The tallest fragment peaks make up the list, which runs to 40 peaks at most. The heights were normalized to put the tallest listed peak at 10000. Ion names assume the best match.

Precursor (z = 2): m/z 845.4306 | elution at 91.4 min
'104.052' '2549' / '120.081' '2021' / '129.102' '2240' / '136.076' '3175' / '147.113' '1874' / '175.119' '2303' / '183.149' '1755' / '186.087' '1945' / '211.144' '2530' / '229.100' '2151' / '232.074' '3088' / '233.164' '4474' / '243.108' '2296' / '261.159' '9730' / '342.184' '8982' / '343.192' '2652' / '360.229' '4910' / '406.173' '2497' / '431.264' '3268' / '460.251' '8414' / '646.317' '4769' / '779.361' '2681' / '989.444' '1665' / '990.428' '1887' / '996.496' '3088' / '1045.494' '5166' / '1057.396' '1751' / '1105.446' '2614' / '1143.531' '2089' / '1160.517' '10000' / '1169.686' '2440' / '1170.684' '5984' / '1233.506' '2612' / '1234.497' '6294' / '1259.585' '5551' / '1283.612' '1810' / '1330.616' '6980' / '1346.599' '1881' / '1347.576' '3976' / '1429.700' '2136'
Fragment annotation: 175.119 -> y(1), 460.251 -> y(4), 646.317 -> y(6), 1045.494 -> y(10), 1160.517 -> y(11), 1259.585 -> y(12), 1330.616 -> y(13), 1429.700 -> y(14), 261.159 -> b(2), 360.229 -> b(3), 431.264 -> b(4), 233.164 -> a(2), 120.081 -> Imm-F
Peptide matches:
1) LFVAVDGNDIGEPSTR, probability 99%
Modified residues: none
Calculated mass: 1688.8370 Da
Precursor mass error: +5.7 ppm
Share of listed intensity explained: 47%
Bonds covered: 8 of 15
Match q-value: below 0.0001
Precursor neutral mass: 1688.847 Da
Stretches of unproven order: L1-F2, G7-I10, G11-E12, P13-T15

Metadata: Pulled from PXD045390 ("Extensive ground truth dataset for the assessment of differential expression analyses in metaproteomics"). Digestion enzyme: trypsin. Spectra were acquired by HCD fragmentation; the instrument was Orbitrap Exploris 480.